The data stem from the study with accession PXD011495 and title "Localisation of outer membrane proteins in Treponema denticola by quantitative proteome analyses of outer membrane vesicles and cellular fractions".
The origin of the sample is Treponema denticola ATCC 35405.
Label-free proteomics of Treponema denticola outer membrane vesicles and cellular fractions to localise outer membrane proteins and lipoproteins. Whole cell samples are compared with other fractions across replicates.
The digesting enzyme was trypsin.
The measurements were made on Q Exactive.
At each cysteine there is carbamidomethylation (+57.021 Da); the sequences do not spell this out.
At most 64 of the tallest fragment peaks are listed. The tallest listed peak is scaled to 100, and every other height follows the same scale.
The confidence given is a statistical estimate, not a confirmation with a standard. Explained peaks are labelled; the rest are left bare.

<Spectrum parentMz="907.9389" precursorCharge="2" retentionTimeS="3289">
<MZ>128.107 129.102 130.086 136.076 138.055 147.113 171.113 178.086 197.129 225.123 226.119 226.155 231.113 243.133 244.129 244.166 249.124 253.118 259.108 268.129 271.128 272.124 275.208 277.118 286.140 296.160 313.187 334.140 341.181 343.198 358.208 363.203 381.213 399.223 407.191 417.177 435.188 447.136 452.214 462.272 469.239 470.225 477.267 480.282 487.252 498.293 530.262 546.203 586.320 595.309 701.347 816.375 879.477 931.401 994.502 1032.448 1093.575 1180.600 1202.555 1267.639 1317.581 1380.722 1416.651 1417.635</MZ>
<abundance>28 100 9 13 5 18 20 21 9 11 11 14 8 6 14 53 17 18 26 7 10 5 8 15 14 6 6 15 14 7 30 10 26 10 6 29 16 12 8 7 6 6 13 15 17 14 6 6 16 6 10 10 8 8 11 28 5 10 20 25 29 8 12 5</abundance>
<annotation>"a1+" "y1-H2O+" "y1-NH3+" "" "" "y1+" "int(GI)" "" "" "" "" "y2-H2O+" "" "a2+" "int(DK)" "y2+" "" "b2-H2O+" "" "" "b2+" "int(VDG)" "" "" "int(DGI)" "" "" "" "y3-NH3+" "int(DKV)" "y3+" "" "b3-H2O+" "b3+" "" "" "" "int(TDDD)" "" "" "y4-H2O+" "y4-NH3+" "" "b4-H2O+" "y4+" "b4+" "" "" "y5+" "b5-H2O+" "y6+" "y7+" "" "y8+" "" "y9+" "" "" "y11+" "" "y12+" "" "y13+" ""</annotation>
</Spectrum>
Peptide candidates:
#1 (ac)-IDKVDGITDDDVENPK, 90%
Share of listed intensity explained: 63%
Bond coverage: 13 of 15
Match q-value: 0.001
From protein: Cytoplasmic filament protein A (cfpA, Q73PF7)
Measured neutral mass: 1813.863 Da